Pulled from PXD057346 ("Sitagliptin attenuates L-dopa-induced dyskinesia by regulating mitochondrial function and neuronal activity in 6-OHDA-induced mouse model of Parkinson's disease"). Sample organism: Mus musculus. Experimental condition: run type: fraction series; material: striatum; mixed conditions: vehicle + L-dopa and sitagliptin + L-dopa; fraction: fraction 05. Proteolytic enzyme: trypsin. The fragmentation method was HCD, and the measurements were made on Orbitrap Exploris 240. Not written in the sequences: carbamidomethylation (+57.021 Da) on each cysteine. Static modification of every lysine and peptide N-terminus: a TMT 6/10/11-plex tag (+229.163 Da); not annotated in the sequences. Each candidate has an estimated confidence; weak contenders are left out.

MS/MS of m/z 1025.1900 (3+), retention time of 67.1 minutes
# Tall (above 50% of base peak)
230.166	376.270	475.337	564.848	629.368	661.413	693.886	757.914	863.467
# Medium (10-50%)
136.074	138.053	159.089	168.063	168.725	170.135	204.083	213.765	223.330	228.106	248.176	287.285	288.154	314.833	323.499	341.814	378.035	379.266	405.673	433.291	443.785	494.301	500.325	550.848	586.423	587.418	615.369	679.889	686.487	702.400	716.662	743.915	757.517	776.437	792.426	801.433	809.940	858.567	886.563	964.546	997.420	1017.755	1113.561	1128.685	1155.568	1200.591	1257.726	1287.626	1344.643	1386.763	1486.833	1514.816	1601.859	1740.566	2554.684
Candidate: KVAELEEEQSQGSSSYSDWVK - 0.99
Calculated mass: 3072.5860 Da
Mass error: -12.3 ppm
Explained intensity: 70%
Protein match: Microtubule-associated protein 1A (Map1a, Q9QYR6)
Position in protein: 105-125
Order not shown by the fragments: S15-Y16
Fragment annotation:
661.413 y3
376.270 y1
693.886 b8^2
564.848 b6^2
629.368 b7^2
757.914 b9^2
230.166 tag ion
863.467 y5
475.337 y2
886.563 b4
443.785 b4^2
1257.726 b7
1128.685 b6
1386.763 b8
1344.643 y10
1287.626 y9
136.074 immonium Y
500.325 b5^2
1200.591 y8
792.426 b10-H2O^2
587.418 b1
776.437 y4
757.517 b3
1601.859 b10
1113.561 y7
1514.816 b9
686.487 b2
801.433 b10^2
858.567 a4
159.089 immonium W
379.266 b3^2
1486.833 a9